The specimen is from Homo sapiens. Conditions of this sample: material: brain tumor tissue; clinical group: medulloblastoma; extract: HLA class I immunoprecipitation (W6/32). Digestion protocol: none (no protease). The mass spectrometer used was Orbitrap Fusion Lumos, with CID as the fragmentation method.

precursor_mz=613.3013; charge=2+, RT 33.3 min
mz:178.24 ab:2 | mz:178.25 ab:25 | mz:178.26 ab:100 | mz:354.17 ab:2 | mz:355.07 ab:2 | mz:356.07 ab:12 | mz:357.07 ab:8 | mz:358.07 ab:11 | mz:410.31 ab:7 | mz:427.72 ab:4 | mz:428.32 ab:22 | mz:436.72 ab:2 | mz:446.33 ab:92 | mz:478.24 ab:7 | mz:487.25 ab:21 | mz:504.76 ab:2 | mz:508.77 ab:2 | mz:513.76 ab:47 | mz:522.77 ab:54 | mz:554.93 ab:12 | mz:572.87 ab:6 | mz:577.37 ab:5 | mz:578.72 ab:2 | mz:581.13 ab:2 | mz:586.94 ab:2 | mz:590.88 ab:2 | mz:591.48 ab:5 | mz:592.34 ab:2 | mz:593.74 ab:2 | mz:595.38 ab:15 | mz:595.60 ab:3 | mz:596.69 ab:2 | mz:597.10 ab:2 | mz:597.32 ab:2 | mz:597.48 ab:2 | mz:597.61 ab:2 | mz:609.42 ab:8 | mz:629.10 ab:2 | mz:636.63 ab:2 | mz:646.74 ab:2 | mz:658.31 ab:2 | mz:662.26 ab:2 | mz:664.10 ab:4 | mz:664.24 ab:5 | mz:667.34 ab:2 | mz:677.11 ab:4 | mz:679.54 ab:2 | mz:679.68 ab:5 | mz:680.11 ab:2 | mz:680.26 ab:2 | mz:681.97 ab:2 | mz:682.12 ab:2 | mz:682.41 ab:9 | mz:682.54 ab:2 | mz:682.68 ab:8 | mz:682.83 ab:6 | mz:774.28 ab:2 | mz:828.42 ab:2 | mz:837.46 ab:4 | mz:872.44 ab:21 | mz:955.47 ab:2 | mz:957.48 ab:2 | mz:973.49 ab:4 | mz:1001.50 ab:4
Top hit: SHNRYTITAY (confident)
Elemental formula: C54H80N16O17; Explained intensity: 28%; Bond coverage: 5 of 9; Protein match: Coagulation factor XIII A chain (F13A1, P00488); Residues the ladder does not order: S1-H2, N3-Y5, T6-I7
Matched peaks: y3 at 354.17; y8 at 1001.50; b5 at 658.31; b7 at 872.44; b7(2+) at 436.72; b8 at 973.49; b8(2+) at 487.25; b9(2+) at 522.77; b7-H2O(2+) at 427.72; b8-H2O(2+) at 478.24; b9-H2O(2+) at 513.76